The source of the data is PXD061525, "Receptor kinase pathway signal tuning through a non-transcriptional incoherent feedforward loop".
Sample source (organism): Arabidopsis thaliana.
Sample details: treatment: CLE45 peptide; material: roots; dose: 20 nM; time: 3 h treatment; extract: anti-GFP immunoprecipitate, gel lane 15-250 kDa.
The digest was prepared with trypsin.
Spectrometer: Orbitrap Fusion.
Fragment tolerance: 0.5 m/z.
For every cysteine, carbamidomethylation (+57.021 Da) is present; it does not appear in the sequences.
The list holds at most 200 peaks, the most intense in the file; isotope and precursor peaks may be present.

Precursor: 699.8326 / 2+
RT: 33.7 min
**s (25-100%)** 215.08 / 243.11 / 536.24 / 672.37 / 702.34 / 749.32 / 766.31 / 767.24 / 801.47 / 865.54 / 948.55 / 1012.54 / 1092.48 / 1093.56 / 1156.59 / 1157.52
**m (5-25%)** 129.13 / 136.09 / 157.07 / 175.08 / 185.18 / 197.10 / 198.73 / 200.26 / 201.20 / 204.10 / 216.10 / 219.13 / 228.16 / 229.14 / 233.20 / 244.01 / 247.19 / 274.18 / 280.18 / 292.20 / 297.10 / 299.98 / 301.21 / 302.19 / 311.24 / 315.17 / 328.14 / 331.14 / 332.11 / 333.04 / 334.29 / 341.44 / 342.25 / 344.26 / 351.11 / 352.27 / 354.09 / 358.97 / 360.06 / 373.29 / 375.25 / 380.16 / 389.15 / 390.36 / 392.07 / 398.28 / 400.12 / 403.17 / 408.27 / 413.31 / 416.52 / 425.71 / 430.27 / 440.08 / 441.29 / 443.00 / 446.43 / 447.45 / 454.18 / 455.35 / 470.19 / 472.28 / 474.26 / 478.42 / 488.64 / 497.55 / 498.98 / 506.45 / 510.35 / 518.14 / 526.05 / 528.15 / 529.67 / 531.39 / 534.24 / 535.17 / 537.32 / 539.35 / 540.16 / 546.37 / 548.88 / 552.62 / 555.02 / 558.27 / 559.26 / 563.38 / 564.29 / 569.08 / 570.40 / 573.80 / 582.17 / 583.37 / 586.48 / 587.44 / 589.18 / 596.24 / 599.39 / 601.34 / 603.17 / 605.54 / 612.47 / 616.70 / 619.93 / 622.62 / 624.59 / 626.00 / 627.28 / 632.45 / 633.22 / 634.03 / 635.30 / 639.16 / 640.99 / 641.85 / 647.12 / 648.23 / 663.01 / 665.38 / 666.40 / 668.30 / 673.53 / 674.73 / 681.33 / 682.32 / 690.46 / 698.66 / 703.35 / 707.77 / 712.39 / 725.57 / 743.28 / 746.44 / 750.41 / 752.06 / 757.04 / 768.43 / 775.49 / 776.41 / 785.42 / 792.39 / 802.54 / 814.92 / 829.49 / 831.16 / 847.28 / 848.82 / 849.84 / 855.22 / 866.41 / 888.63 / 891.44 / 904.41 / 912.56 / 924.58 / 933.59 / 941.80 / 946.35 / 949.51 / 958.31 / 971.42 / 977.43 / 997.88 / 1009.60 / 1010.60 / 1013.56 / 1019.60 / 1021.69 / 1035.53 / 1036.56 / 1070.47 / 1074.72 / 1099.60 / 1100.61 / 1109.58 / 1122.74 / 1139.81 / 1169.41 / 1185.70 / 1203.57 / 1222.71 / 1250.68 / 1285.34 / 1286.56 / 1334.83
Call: LEGSFVTEM(ox)GQGK (secure, 99%)
Modified residues: oxidation on M9; Calculated mass: 1397.6497 Da; Precursor mass error: +0.7 ppm; Backbone bonds with an ion: 10 of 12; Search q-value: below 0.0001; Precursor neutral mass: 1397.651 Da; Order taken from the database: L1-E2, G12-K13
Annotated peaks: 204.10 [y2], 332.11 [y3], 389.15 [y4], 536.24 [y5], 665.38 [y6], 766.31 [y7], 865.54 [y8], 1012.54 [y9], 1099.60 [y10], 1156.59 [y11], 243.11 [b2], 534.24 [b5], 129.13 [y1-H2O], 315.17 [y3-NH3], 749.32 [y7-NH3], 215.08 [a2], 537.32 [y5 M+1], 666.40 [y6 M+1], 750.41 [y7-NH3 M+1], 767.24 [y7 M+1], 866.41 [y8 M+1], 1013.56 [y9 M+1], 1100.61 [y10 M+1], 1157.52 [y11 M+1]